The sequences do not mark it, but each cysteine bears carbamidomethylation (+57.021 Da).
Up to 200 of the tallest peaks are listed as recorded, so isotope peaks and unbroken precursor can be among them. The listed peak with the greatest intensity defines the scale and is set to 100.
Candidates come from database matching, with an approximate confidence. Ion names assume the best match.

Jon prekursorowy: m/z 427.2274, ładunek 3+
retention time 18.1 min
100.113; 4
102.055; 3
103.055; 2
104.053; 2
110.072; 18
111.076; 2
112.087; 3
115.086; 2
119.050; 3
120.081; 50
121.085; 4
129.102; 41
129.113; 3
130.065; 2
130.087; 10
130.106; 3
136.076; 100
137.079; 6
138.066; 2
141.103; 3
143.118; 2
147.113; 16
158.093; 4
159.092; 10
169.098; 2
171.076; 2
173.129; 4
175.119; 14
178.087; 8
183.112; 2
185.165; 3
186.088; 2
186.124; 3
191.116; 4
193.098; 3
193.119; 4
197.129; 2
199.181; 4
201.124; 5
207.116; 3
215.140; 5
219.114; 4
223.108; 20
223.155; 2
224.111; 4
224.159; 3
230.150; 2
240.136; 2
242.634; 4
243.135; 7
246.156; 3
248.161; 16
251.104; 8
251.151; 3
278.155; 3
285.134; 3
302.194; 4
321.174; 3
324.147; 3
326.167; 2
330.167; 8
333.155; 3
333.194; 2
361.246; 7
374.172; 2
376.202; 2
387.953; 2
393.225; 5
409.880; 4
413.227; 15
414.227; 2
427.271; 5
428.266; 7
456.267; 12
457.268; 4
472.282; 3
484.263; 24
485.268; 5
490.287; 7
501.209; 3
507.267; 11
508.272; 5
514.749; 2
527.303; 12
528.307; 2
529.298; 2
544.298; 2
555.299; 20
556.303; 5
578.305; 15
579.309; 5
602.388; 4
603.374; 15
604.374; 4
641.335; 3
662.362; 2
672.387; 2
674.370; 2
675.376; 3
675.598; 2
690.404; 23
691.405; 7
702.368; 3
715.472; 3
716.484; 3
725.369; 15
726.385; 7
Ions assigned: 175.119 = y1; 246.156 = y2; 393.225 = y3; 507.267 = y4; 578.305 = y5; 725.369 = y6; 413.227 = b4; 207.116 = b4(2+); 484.263 = b5; 242.634 = b5(2+); 555.299 = b6; 278.155 = b6(2+); 702.368 = b7; 158.093 = y1-NH3; 376.202 = y3-NH3; 129.113 = a1; 456.267 = a5; 527.303 = a6; 674.370 = a7; 333.155 = internal FAN; 112.087 = imm. R-NH3; 120.081 = imm. F; 121.085 = imm. F 13C; 414.227 = b4 13C; 457.268 = a5 13C; 485.268 = b5 13C; 508.272 = y4 13C; 528.307 = a6 13C; 556.303 = b6 13C; 579.309 = y5 13C
ID: RAGQAAFANFAR
P(correct): 99%
Modifications: none
Chemical formula: C56H86N20O15
Calculated mass: 1278.6582 Da
Mass error: +1.7 ppm
Share of listed intensity explained: 34%
Bond coverage: 8 of 11
Protein: Large ribosomal subunit protein uL4 (H312_02237, A0A059F047)
Protein positions: 83-94
Species: Anncaliia algerae
Measured neutral mass: 1278.660 Da

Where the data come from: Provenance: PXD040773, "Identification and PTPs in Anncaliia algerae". Origin (species): Anncaliia algerae. The sample: material: purified polar tubes from germinated spores; extract: 2.5% SDS extract. Proteolysis was carried out with trypsin. Mass spectrometer Q Exactive HF, fragmentation HCD.